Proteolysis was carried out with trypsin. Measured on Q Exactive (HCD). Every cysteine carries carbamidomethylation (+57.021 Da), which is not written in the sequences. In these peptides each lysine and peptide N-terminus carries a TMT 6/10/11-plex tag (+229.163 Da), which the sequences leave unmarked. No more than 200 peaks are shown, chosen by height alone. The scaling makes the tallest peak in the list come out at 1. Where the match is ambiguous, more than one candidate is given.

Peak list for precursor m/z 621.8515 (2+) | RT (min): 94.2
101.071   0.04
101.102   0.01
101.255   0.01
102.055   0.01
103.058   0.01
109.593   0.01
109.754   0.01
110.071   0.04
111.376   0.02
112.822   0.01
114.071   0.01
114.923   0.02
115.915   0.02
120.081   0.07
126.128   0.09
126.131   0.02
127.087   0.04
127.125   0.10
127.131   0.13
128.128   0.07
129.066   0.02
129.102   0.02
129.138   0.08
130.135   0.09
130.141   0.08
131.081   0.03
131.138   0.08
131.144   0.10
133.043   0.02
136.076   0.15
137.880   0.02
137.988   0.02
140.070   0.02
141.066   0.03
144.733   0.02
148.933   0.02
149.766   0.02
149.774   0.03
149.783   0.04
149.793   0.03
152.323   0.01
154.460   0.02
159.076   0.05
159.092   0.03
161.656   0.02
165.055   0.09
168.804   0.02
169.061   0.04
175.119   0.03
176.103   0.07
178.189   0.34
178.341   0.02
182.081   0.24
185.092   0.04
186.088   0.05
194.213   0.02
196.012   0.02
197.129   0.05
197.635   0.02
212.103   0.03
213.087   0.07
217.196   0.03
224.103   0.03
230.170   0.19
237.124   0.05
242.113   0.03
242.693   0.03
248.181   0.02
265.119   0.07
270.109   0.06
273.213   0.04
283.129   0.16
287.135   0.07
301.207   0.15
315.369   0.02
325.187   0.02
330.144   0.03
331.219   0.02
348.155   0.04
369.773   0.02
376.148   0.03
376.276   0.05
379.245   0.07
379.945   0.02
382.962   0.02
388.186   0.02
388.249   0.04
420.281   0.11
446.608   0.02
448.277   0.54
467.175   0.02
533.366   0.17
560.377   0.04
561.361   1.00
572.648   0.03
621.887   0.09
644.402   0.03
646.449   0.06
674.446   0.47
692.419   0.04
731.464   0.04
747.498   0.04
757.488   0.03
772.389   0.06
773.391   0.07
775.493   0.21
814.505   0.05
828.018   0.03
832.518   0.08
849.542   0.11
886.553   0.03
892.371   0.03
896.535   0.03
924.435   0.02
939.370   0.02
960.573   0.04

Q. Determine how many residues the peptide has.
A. The peptide is 9 residues long.

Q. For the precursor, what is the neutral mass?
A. With 1.00728 as the proton mass, (m/z − 1.00728) × 2 = 1241.688 Da.

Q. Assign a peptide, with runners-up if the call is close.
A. AFIITGQTY (prob. 99%)

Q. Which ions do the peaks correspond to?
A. immonium Q = 101.071; immonium F = 120.081; tag reporter = 126.128; tag reporter = 126.131; tag reporter = 127.125; tag reporter = 127.131; tag reporter = 128.128; tag reporter = 129.138; tag reporter = 130.135; tag reporter = 130.141; int TG-CO = 131.081; tag reporter = 131.138; tag reporter = 131.144; immonium Y = 136.076; int TG-H2O = 141.066; int TG = 159.076; y1 = 182.081; int GQ = 186.088; tag ion = 230.170; y2-H2O = 265.119; a1 = 273.213; y2 = 283.129; int TGQ = 287.135; b1 = 301.207; int TGQT = 388.186; a2 = 420.281; b2 = 448.277; a3 = 533.366; b3 = 561.361; a4 = 646.449; b4 = 674.446; a5 = 747.498; b5-H2O = 757.488; b5 = 775.493; b6-H2O = 814.505; b6 = 832.518; b7 = 960.573

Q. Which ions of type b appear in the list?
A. b1, b2, b3, b4, b5, b6 and b7.

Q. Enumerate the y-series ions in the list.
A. y1 and y2.

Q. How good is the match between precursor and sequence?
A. Compared with the calculated m/z (621.8502), the error amounts to +2.1 ppm.